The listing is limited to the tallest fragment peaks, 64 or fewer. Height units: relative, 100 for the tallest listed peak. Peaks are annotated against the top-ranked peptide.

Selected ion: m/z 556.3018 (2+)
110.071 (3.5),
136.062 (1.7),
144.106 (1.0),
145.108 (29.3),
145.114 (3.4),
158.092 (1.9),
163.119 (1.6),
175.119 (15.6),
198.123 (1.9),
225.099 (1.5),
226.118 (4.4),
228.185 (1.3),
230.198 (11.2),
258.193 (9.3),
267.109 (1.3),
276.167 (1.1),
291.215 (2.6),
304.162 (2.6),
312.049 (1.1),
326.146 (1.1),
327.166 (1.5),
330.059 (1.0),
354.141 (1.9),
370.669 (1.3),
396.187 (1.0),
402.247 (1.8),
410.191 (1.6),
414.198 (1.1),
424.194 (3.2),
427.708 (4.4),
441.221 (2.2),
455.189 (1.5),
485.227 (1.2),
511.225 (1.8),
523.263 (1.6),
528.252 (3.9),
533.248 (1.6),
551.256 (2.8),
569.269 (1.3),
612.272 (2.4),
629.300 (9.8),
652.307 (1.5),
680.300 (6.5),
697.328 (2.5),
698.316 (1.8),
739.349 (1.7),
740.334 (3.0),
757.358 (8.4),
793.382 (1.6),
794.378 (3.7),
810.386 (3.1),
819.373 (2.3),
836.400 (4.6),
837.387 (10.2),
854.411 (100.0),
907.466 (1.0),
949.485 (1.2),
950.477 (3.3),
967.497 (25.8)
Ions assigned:
175.119: y1
304.162: y2
441.221: y3
528.252: y4
629.300: y5
757.358: y6
854.411: y7
427.708: y7^2
258.193: b1
158.092: y1-NH3
424.194: y3-NH3
511.225: y4-NH3
612.272: y5-NH3
739.349: y6-H2O
740.334: y6-NH3
370.669: y6-NH3^2
836.400: y7-H2O
837.387: y7-NH3
230.198: a1
198.123: PQ-CO internal
225.099: SH internal
226.118: PQ internal
267.109: HE internal
326.146: TSH internal
327.166: PQT internal
354.141: SHE internal
414.198: PQTS internal
455.189: TSHE internal
551.256: PQTSH internal
680.300: PQTSHE internal
110.071: immonium H
145.108: tag ion
Peptide: [iTRAQ4plex]-LPQTSHER
Confidence: 99%
PTMs: an iTRAQ 4-plex tag on the N-terminus
Molecular formula: C44[13C]3H78N15[15N]O15
Calculated monoisotopic mass: 1110.5904 Da
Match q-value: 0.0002
Species: Mus musculus
Order taken from the database: none

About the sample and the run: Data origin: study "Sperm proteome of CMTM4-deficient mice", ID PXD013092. In terms of species, the sample is from Mus musculus. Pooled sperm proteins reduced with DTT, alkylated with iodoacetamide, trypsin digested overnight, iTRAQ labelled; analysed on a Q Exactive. Experimental condition: material: sperm; itraq mix: Cmtm4 knockout and wild type. Digestion protease: trypsin. Source instrument: Q Exactive.